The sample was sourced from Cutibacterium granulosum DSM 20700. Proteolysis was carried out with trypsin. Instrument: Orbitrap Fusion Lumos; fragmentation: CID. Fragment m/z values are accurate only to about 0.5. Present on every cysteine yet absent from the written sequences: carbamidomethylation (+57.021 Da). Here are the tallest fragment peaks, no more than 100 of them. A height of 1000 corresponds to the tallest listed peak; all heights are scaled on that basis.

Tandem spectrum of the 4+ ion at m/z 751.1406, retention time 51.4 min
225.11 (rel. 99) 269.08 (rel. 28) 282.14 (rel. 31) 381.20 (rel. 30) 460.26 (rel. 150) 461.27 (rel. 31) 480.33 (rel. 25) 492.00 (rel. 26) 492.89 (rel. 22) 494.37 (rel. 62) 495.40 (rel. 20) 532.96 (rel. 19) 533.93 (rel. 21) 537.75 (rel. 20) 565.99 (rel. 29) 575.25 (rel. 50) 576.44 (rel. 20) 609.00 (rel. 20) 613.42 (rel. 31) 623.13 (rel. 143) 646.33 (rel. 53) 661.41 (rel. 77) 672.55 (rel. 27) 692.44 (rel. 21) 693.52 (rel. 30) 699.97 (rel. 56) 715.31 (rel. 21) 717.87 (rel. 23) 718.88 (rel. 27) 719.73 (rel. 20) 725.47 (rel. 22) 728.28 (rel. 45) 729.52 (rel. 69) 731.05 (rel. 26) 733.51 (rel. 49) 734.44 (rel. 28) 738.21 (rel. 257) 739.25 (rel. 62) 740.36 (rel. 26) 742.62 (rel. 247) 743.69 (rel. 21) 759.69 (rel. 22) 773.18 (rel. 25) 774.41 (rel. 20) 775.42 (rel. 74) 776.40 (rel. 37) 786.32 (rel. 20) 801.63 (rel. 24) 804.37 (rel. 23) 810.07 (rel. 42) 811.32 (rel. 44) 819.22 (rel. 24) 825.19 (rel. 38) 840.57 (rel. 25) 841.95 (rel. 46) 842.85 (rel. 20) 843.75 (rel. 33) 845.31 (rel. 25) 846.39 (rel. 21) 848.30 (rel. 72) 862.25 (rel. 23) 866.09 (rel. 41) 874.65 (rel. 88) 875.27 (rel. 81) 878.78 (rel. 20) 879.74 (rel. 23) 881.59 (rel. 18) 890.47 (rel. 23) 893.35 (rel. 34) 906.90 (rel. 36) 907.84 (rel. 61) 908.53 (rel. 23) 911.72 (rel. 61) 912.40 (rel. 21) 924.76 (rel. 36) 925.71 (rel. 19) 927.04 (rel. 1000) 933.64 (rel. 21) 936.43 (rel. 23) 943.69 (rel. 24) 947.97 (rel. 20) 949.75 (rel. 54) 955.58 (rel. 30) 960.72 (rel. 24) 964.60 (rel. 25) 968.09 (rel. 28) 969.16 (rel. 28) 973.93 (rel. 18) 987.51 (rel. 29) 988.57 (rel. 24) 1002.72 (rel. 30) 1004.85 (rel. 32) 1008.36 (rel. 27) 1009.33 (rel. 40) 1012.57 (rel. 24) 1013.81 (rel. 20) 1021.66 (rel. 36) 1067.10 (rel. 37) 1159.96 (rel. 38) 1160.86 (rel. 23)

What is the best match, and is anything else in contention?
* SHGVVLVVDDDRRPLGLVSPDEADGIDR - 99%

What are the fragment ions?
b2: 225.11
b3: 282.14
b4: 381.20
y4: 460.26
y4 isotope: 461.27
b5: 480.33
y5: 575.25
y5 isotope: 576.44
y17^3: 623.13
y6: 646.33
b7: 692.44
y7: 775.42
y7 isotope: 776.40
y24^3: 874.65
y8: 890.47
y9: 987.51

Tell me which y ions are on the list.
y4, y5, y6, y7, y8, y9, y17 and y24.

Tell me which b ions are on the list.
b2, b3, b4, b5 and b7.

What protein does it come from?
GMP reductase (guaB1, A0A9X5LTA2), residues 118 to 145; the same sequence is also encoded elsewhere (other genes: 1).